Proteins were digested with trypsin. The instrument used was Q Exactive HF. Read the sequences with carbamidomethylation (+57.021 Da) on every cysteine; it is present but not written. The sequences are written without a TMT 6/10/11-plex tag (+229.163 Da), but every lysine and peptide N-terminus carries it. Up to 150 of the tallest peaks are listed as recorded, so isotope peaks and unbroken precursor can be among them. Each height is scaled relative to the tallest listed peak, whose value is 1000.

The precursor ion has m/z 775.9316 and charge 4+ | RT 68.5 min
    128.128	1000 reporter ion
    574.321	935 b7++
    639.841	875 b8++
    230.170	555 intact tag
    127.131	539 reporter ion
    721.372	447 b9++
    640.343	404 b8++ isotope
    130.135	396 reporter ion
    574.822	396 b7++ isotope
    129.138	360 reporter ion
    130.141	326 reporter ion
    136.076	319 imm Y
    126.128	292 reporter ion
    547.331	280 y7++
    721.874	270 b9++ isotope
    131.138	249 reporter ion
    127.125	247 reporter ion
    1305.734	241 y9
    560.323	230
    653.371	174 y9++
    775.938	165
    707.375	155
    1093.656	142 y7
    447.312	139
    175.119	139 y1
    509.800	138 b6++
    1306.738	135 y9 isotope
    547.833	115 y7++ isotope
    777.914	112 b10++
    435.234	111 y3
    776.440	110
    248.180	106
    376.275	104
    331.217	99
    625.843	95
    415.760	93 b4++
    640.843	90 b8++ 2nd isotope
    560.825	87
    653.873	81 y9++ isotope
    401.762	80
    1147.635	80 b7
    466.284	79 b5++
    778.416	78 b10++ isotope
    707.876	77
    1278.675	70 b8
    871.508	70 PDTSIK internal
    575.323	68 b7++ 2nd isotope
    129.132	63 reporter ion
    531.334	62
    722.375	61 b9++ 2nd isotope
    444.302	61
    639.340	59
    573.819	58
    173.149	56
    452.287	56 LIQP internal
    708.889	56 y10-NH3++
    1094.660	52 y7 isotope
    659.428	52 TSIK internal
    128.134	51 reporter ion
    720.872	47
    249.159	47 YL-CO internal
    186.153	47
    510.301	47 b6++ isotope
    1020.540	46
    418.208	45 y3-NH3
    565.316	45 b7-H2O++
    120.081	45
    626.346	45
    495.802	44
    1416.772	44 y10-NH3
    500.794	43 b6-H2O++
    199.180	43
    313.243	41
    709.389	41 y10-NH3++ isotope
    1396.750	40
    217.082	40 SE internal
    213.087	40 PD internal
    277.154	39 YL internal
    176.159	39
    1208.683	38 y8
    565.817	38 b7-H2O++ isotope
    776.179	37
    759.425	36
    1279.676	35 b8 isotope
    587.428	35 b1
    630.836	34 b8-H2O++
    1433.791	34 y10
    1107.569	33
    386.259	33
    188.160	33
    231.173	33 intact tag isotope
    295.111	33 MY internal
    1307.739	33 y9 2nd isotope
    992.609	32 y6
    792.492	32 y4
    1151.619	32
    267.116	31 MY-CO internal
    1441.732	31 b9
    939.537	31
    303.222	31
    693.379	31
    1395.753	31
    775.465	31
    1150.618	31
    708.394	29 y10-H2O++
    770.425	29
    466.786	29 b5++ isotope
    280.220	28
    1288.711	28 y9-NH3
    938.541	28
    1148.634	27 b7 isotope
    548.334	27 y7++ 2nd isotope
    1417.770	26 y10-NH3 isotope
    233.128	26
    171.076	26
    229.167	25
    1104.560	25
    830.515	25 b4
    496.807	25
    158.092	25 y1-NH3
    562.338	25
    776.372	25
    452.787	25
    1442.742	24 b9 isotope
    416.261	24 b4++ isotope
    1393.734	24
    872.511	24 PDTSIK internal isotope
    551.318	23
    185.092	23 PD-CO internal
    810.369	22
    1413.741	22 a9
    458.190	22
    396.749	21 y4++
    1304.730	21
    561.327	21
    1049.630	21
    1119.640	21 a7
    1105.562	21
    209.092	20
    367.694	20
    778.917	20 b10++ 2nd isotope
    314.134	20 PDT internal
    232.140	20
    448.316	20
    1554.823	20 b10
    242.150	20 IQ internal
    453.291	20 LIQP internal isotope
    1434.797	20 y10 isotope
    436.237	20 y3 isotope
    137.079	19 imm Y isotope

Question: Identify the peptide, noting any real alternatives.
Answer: KGGETSEMYLIQPDTSIKPYR [very high, 99%]